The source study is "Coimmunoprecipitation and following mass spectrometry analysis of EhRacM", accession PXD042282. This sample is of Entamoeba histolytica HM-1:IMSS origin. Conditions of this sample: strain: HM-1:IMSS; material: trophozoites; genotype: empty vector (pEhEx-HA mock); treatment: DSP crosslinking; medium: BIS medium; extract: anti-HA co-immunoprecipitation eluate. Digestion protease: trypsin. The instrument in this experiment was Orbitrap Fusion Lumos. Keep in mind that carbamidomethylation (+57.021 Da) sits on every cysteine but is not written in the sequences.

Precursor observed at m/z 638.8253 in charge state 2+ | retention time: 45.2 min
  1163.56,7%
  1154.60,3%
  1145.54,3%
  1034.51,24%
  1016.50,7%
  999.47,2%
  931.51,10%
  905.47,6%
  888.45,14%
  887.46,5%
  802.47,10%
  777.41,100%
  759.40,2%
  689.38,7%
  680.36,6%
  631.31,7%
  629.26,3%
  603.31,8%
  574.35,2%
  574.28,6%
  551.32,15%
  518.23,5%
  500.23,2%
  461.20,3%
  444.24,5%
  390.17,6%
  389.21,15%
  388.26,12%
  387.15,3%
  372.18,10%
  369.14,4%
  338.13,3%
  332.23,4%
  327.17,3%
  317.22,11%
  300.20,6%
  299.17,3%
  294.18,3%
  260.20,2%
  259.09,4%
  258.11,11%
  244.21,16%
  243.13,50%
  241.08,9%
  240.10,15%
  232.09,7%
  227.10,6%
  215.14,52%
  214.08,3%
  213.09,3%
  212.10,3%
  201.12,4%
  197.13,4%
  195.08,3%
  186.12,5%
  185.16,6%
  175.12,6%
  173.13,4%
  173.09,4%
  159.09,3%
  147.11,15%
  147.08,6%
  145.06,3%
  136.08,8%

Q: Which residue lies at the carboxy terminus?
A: The residue is lysine (K).

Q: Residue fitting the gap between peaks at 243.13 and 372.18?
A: A difference of 129.05 is observed; it matches glutamate (E), residue mass 129.04.

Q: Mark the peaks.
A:
immonium Y 136.08
y1 147.11
a2 215.14
internal-PE 227.10
internal-EQ-H2O 240.10
internal-EE-H2O 241.08
b2 243.13
internal-EQ 258.11
internal-EE 259.09
y2 260.20
y3 317.22
internal-EEQ-H2O 369.14
b3 372.18
internal-EEQ 387.15
y4 388.26
y7²⁺ 389.21
internal-PEY 390.17
y8-H2O²⁺ 444.24
internal-PEYA 461.20
b4 500.23
internal-QPEY 518.23
y5 551.32
internal-PEYAGL 631.31
y6 680.36
y7 777.41
y8-H2O 887.46
y8-NH3 888.45
y8 905.47
y9-H2O 1016.50
y9 1034.51
y10-H2O 1145.54
y10 1163.56

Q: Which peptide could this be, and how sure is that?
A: LEEQPEYAGLK
Confidence in the match: very high